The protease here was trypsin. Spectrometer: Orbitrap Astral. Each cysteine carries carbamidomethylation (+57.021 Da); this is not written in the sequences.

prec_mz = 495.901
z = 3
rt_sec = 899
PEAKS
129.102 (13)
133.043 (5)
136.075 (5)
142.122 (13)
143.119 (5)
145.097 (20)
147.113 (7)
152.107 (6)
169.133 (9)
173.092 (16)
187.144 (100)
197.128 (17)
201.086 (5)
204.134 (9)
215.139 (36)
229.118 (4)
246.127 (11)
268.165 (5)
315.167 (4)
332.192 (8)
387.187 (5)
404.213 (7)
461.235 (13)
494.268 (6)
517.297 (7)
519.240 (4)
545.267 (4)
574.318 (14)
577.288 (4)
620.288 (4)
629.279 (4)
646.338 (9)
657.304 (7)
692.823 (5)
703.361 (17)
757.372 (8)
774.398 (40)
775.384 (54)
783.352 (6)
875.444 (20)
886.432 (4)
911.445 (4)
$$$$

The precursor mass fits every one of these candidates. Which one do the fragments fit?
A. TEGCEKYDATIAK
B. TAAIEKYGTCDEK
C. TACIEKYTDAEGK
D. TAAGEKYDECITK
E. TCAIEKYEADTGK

C, sequence TACIEKYTDAEGK. The number of matched b and y ions is 2 for A, 4 for B, 11 for C, 4 for D and 8 for E.

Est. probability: 0.99
Explained peaks:
  147.11 y1
  204.13 y2
  404.21 y4
  519.24 y5
  620.29 y6
  783.35 y7
  911.45 y8
  577.29 y10²⁺
  657.30 y11²⁺
  692.82 y12²⁺
  173.09 b2
  129.10 y1-H2O
  315.17 y3-H2O
  387.19 y4-NH3
  145.10 a2
  133.04 imm. C(cam)
  136.08 imm. Y